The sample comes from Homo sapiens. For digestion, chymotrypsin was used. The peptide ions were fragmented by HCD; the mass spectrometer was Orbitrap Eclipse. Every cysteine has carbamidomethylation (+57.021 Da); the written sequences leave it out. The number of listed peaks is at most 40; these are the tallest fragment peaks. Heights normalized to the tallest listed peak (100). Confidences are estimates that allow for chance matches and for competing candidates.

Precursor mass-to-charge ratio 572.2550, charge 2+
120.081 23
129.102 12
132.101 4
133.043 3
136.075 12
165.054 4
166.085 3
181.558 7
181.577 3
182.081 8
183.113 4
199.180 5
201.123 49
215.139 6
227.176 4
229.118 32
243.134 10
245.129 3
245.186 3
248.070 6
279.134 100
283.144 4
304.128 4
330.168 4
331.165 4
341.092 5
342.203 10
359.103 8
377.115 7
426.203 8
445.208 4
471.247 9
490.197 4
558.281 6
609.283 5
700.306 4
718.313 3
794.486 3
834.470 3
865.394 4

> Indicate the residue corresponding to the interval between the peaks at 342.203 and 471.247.
Peak-to-peak difference 129.044; matches glutamate (E), residue mass 129.043.

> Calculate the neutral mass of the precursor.
1142.495 Da = 2 × (m/z − 1.00728).

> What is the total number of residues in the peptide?
The peptide is 9 residues long.

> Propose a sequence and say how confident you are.
DLLESCFPY (99%)

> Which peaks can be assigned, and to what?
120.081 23 F immonium
129.102 12 unassigned
132.101 4 unassigned
133.043 3 C(cam) immonium
136.075 12 Y immonium
165.054 4 unassigned
166.085 3 unassigned
181.558 7 unassigned
181.577 3 unassigned
182.081 8 y1
183.113 4 unassigned
199.180 5 internal-LL-CO
201.123 49 a2
215.139 6 internal-LE-CO
227.176 4 internal-LL
229.118 32 b2
243.134 10 internal-LE
245.129 3 internal-FP
245.186 3 unassigned
248.070 6 internal-SC
279.134 100 y2
283.144 4 unassigned
304.128 4 unassigned
330.168 4 internal-LES
331.165 4 unassigned
341.092 5 unassigned
342.203 10 b3
359.103 8 internal-ESC-H2O
377.115 7 internal-ESC
426.203 8 y3
445.208 4 unassigned
471.247 9 b4
490.197 4 internal-LESC
558.281 6 b5
609.283 5 unassigned
700.306 4 unassigned
718.313 3 b6
794.486 3 unassigned
834.470 3 unassigned
865.394 4 unassigned

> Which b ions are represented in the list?
b2, b3, b4, b5 and b6.

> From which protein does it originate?
Nck-associated protein 1 (NCKAP1, Q9Y2A7), residues 1101 to 1109.

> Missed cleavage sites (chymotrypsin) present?
Missed cleavages: 2; C-terminal to L2 and L3.

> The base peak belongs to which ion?
The ion at m/z 279.134 is y2, corresponding to the last 2 residues (PY), charge 1+.